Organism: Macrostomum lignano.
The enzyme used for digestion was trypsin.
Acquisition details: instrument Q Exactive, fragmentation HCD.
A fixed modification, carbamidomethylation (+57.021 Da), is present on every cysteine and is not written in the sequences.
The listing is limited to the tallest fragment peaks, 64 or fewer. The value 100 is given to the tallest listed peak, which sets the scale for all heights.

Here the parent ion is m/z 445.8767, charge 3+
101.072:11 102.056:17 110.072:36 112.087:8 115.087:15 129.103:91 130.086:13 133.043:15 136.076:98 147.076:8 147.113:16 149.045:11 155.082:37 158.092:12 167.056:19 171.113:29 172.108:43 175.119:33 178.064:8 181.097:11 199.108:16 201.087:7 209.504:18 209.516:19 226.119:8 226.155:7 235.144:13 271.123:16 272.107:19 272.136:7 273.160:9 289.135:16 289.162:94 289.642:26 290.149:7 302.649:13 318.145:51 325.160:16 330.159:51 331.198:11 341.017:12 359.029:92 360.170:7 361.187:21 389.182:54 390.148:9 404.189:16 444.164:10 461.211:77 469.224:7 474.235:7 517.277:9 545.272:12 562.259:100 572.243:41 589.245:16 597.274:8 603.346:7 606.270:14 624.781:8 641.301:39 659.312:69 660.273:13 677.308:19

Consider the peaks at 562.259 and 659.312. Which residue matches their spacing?
For a gap of 97.053, the match is proline (P), with residue mass 97.053.

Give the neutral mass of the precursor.
Mass (neutral) 1334.608 Da, computed as (m/z − 1.00728) × 3.

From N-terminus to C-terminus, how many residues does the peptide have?
13 residues in total.

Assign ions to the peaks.
112.087 -> Imm-R-NH3, 133.043 -> a1, 136.076 -> Imm-Y, 155.082 -> internal PG, 158.092 -> y1-NH3, 171.113 -> internal PT-CO, 175.119 -> y1, 181.097 -> internal PT-H2O, 199.108 -> internal PT, 226.155 -> internal KP, 271.123 -> b2-H2O, 272.107 -> b2-NH3, 272.136 -> y3-NH3, 289.135 -> b2, 289.162 -> y3, 318.145 -> internal PGY, 330.159 -> y7(2+), 389.182 -> internal PGYA, 404.189 -> y4, 461.211 -> y5, 562.259 -> y6, 572.243 -> b12-H2O(2+), 589.245 -> b5-NH3, 606.270 -> b5, 641.301 -> y7-H2O, 659.312 -> y7, 677.308 -> b6

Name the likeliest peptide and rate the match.
CKPGYAPTGDGGR 0.98